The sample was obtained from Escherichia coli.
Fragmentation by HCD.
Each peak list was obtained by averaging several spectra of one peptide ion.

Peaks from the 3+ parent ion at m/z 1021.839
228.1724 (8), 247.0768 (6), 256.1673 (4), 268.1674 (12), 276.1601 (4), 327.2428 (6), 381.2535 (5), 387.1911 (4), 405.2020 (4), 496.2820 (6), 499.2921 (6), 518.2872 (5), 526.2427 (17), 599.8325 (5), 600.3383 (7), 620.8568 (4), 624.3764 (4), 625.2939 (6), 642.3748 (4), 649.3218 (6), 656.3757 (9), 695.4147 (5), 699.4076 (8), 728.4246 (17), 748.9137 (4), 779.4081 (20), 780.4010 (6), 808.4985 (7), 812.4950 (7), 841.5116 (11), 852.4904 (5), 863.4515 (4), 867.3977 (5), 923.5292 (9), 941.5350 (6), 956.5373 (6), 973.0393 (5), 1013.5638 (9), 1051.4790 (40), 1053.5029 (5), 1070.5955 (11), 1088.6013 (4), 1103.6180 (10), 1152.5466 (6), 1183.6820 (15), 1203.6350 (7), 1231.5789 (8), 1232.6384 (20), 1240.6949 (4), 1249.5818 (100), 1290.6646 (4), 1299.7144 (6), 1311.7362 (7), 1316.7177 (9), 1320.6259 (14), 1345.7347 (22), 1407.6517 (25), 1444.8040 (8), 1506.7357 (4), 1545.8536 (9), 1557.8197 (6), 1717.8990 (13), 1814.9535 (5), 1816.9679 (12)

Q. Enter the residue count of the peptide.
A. Its length is 30 residues.

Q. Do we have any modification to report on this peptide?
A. No, there is none to report.

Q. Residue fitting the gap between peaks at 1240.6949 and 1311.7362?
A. The peaks are 71.0413 apart, matching alanine (A) with residue mass 71.0371.

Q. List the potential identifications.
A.
  PAVIDKALDFIGAMDVSAPTPSSMNESTAK - very strong, 99%

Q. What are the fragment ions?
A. 247.08 is int. MD | 268.17 is b3+ | 381.25 is b4+ | 496.28 is b5+ | 526.24 is y10++ | 620.86 is b12++ | 624.38 is b6+ | 625.29 is y12++ | 649.32 is y6+ | 656.38 is b13++ | 695.41 is b7+ | 779.41 is b15++ | 808.50 is b8+ | 863.45 is b17-H2O++ | 867.40 is y8+ | 923.53 is b9+ | 1051.48 is y10+ | 1070.60 is b10+ | 1183.68 is b11+ | 1231.58 is y12-H2O+ | 1240.69 is b12+ | 1249.58 is y12+ | 1311.74 is b13+ | 1320.63 is y13+ | 1407.65 is y14+ | 1506.74 is y15+ | 1557.82 is b15+ | 1814.95 is b18+

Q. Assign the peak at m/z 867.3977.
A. The m/z 867.3977 peak is y8+, meaning the last 8 residues (SMNESTAK), charge 1+.

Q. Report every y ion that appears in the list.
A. y6, y8, y10, y12, y13, y14 and y15.